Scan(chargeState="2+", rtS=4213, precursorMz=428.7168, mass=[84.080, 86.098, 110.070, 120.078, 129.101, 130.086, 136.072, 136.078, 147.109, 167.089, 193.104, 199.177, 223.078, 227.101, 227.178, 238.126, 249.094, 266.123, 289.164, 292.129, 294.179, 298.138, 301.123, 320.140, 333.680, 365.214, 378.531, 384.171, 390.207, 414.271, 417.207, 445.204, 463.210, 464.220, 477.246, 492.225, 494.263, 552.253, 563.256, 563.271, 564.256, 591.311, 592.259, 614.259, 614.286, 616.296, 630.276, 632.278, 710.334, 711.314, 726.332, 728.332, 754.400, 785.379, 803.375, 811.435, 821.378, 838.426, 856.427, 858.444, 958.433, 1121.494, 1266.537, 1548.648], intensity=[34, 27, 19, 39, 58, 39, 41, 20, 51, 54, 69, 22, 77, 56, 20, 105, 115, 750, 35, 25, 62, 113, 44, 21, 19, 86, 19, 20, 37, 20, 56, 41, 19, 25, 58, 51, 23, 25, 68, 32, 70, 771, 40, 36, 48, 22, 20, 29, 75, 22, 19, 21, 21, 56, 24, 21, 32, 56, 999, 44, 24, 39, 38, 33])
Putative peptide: AH[+57.0215]PEAFK
Certainty: 0.70
Close rivals: [+57.0215]-AHPEAFK, probability 0.15
Localization is not certain.
Annotated peaks for the first candidate: 84.080: Imm-K-NH3 | 110.070: Imm-H | 120.078: Imm-F | 129.101: y1-H2O | 130.086: y1-NH3 | 227.101: int PE | 238.126: a2 | 266.123: b2 | 294.179: y2 | 298.138: int PEA | 365.214: y3 | 445.204: int PEAF | 464.220: a4 | 492.225: b4 | 494.263: y4 | 563.256: b5 | 591.311: y5 | 710.334: b6 | 785.379: y6 | 856.427: precursor

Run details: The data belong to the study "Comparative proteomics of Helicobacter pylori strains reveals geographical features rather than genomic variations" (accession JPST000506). Conditions of this sample: organism: Helicobacter pylori. Digestion protease: trypsin.